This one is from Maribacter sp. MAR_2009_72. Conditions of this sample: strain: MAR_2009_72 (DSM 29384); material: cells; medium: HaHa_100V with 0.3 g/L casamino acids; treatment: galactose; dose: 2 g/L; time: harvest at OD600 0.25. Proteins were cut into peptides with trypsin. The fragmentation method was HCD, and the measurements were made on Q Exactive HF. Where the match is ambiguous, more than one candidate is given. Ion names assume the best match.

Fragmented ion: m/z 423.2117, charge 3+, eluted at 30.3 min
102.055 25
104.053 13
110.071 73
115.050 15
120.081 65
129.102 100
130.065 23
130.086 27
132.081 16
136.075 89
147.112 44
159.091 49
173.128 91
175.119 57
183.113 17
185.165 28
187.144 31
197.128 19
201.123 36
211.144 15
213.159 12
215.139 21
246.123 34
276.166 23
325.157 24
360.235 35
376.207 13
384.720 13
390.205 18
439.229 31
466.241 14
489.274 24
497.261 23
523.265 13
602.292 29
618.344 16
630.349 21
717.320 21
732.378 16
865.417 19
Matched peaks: 175.12: y1; 276.17: y2; 439.23: y3; 602.29: y4; 717.32: y5; 211.14: b2-NH3; 325.16: b5-NH3^2+; 110.07: imm(H); 136.08: imm(Y); 159.09: imm(W)
Rank 1: KVHWDYYTR (confidence 0.99)
Monoisotopic mass: 1266.6146 Da
Precursor error: -1.0 ppm
Share of listed intensity explained: 33%
Stretches of unproven order: K1-W4